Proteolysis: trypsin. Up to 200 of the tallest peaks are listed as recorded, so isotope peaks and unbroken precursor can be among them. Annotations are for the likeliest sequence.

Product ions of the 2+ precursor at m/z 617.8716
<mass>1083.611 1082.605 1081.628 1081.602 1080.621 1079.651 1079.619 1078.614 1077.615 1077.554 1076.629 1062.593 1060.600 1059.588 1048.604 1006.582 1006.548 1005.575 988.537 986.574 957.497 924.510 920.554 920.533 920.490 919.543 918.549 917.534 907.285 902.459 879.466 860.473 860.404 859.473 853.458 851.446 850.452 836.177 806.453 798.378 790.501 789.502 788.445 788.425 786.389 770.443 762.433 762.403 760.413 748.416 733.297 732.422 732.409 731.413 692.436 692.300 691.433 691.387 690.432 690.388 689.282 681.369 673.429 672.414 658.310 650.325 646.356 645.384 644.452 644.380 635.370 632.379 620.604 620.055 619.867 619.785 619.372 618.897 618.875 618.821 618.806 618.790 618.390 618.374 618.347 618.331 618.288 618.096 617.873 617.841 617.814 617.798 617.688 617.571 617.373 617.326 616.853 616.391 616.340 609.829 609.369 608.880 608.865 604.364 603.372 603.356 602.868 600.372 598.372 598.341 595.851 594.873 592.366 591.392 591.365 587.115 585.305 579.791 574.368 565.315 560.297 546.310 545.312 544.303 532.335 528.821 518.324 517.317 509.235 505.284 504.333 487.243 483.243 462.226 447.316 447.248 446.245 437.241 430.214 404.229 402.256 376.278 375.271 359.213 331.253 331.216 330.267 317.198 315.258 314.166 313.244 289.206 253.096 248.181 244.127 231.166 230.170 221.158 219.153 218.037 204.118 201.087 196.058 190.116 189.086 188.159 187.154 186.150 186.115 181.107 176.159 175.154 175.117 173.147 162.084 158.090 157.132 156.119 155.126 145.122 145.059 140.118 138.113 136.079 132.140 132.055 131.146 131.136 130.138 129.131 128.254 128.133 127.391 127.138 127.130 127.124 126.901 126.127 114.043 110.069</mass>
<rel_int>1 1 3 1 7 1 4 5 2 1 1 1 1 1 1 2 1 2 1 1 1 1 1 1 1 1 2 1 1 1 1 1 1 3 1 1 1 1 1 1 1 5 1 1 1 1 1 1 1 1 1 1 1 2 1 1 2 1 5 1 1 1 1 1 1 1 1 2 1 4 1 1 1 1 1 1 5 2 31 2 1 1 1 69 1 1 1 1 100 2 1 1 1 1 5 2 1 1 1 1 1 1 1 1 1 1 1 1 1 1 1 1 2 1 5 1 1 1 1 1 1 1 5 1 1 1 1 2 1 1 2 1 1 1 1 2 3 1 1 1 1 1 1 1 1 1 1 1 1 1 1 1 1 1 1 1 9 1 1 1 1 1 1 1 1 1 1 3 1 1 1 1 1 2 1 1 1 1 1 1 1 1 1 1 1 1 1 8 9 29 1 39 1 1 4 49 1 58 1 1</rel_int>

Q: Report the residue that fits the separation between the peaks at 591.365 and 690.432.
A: Delta = 99.067; match: valine (V) (residue mass 99.068).

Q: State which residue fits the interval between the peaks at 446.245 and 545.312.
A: A difference of 99.067 is observed; it matches valine (V), residue mass 99.068.

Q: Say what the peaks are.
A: 376.28 y1 +K[TMT6plex]; 447.32 y2 +A; 504.33 y3 +G; 591.37 y4 +S; 690.43 y5 +V; 789.50 y6 +V; 918.55 y7 +E; 317.20 b1 +[TMT6plex]-S; 446.25 b2 +E; 545.31 b3 +V; 644.38 b4 +V; 731.41 b5 +S; 788.45 b6 +G; 859.47 b7 +A; 672.41 y5-H2O; 289.21 a1; 517.32 a3; 608.87 precursor-H2O 2+; 617.87 precursor 2+; 244.13 int VSG; 230.17 tag ion; 126.13 tag reporter; 127.12 tag reporter; 127.13 tag reporter; 127.14 tag reporter; 128.13 tag reporter; 129.13 tag reporter; 130.14 tag reporter; 131.14 tag reporter; 131.15 tag reporter; 132.14 tag reporter 13C; 447.25 b2 13C; 518.32 a3 13C; 592.37 y4 13C; 609.37 precursor-H2O 2+ 13C; 645.38 b4 13C; 691.43 y5 13C; 692.44 y5 13C2; 732.42 b5 13C; 790.50 y6 13C; 860.47 b7 13C

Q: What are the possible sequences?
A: [TMT6plex]-SEVVSGAK[TMT6plex] (99%)

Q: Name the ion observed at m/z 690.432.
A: The ion y5 accounts for m/z 690.432: the last 5 residues (VSGAK), charge 1+.